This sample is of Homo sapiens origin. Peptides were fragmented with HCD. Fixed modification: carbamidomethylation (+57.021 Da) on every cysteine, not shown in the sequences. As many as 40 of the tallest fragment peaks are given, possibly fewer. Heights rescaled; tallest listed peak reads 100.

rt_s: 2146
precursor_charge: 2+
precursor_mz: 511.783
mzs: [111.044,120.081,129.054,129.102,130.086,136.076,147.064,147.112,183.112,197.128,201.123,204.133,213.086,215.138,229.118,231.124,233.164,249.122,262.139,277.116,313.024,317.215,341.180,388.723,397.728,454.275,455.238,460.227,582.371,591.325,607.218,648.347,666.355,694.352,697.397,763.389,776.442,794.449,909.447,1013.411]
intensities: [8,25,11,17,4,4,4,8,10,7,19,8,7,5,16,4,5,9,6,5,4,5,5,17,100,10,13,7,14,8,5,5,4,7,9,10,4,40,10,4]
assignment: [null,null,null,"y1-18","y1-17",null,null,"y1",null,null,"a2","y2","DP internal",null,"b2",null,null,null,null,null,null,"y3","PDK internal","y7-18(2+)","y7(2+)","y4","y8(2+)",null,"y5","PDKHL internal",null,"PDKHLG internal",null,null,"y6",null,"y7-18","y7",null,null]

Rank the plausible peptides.
LDPDKHLGK - high, 99%

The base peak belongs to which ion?
m/z 397.728 is assigned as y7(2+), that is, the last 7 residues (PDKHLGK), charge 2+.